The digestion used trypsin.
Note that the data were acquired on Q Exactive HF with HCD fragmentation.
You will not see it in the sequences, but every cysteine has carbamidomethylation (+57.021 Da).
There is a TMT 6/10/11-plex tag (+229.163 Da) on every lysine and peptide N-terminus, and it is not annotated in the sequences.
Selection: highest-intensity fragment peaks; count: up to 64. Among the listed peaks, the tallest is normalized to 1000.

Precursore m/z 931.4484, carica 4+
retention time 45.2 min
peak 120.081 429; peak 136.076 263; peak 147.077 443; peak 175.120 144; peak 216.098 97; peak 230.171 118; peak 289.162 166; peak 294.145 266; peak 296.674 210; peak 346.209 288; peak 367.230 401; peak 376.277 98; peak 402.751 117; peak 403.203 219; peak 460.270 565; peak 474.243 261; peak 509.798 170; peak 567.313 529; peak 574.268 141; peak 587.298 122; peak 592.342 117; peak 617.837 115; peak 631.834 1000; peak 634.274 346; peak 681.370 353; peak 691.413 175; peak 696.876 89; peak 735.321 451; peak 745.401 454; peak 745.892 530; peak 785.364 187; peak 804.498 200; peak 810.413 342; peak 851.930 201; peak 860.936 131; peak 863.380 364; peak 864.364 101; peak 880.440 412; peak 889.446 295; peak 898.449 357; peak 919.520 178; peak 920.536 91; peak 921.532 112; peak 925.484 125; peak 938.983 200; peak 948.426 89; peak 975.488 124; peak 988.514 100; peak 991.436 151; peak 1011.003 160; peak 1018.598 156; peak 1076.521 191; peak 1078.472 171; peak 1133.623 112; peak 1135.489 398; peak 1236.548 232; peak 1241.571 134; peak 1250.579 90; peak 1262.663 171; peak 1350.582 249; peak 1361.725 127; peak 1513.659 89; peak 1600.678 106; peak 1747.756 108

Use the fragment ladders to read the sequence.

Neutral mass 3721.764 Da (precursor m/z 931.4484, 4+).

y ions read from the C-terminal end; the starting point is water plus a proton (19.018):
y1 175.120: +156.102 = R
y2 289.162: +114.042 = N
y3 403.203: +114.041 = N
y4 474.243: +71.040 = A
y5 634.274: +160.031 = C(+57.02)
y6 735.321: +101.047 = T
y7 863.380: +128.059 = Q
y8 991.436: +128.056 = Q
y9 1078.472: +87.036 = S
y10 1135.489: +57.017 = G
y11 1236.548: +101.059 = T
y12 1350.582: +114.034 = N
y13 1513.659: +163.077 = Y
y14 1600.678: +87.019 = S
y15 1747.756: +147.078 = F
MH+ exceeds the last y ion by 1975.02, corresponding to a gap that this step does not resolve

b ions, from the N-terminus, starting at a proton (1.007):
b1 367.230: +366.223 = H with the terminal +229.16
b3 592.342: +225.112 = a gap, perhaps P + Q
b4 691.413: +99.071 = V
b5 804.498: +113.085 = L/I
b6 919.520: +115.022 = D
b7 1018.598: +99.078 = V
b8 1133.623: +115.025 = D
b9 1262.663: +129.040 = E
b10 1361.725: +99.062 = V

Between the cleavages of b 1361.725 and y 1747.756, by the precursor mass: 614.30 = a gap that this step does not resolve

Result: H<225.112>VLDVDEV<614.30>FSYNTGSQQTCANNR, incomplete where a mass is shown. Each L may be isoleucine.

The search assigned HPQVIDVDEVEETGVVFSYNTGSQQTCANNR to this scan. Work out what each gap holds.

PQ accounts for the 225.112 gap (calc. 225.111).
EETGVV accounts for the 614.30 gap (calc. 614.291).
Its calculated mass is 3721.748 Da, and the precursor gives 3721.764.

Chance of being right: 99%
Fragment assignments:
- 120.08: imm F
- 136.08: imm Y
- 175.12: y1
- 216.10: internal NT
- 230.17: whole tag
- 289.16: y2
- 296.67: b3^2
- 346.21: b4^2
- 367.23: b1
- 402.75: b5^2
- 403.20: y3
- 460.27: b6^2
- 474.24: y4
- 509.80: b7^2
- 567.31: b8^2
- 592.34: b3
- 631.83: b9^2
- 634.27: y5
- 681.37: b10^2
- 691.41: b4
- 735.32: y6
- 745.89: b11^2
- 804.50: b5
- 810.41: b12^2
- 851.93: b13-H2O^2
- 860.94: b13^2
- 863.38: y7
- 880.44: b14-H2O^2
- 889.45: b14^2
- 919.52: b6
- 938.98: b15^2
- 988.51: b16^2
- 991.44: y8
- 1018.60: b7
- 1078.47: y9
- 1133.62: b8
- 1135.49: y10
- 1236.55: y11
- 1262.66: b9
- 1350.58: y12
- 1361.73: b10
- 1513.66: y13
- 1600.68: y14
- 1747.76: y15